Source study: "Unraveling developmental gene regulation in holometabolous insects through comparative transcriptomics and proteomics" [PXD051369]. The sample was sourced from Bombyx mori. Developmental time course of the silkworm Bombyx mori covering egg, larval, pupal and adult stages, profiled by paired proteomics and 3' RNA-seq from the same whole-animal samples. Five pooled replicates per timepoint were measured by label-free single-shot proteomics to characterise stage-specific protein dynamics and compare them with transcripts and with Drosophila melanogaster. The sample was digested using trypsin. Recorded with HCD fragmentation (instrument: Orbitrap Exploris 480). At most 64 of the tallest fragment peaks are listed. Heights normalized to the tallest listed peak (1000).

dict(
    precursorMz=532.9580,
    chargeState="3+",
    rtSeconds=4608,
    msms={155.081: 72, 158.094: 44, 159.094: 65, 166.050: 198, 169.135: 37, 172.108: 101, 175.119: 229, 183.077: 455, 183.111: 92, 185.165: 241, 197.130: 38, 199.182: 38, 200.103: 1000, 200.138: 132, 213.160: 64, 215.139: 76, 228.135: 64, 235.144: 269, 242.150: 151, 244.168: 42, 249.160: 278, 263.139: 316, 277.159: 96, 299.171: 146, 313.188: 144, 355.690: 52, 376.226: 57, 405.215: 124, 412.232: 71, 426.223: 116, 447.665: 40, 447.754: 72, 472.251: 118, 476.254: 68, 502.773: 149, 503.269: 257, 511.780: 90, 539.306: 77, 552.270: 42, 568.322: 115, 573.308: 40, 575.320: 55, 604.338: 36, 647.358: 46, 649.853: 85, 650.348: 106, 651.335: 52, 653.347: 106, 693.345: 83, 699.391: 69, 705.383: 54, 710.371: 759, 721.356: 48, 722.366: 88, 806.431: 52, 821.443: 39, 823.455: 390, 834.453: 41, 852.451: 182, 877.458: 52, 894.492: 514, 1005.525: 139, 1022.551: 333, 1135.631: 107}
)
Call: AQVYIQAIGNLGH(+57.02)R 0.75
Annotation: y1 175.119; y3 426.223; y4 539.306; y5 653.347; y6 710.371; y6++ 355.690; y7 823.455; y7++ 412.232; y8 894.492; y8++ 447.754; y9 1022.551; y9++ 511.780; y10 1135.631; y10++ 568.322; y11++ 649.853; y12++ 699.391; b2 200.103; b3 299.171; b5 575.320; y1-NH3 158.094; y6-NH3 693.345; y7-NH3 806.431; y8-NH3 877.458; y9-NH3 1005.525; y9-NH3++ 503.269; b2-NH3 183.077; a2 172.108; internal QV-CO 200.138; internal QV 228.135; internal VY-CO 235.144; internal IQ 242.150; internal VY 263.139; internal IQA 313.188; internal VYI 376.226; internal YIQ 405.215; internal YIQA 476.254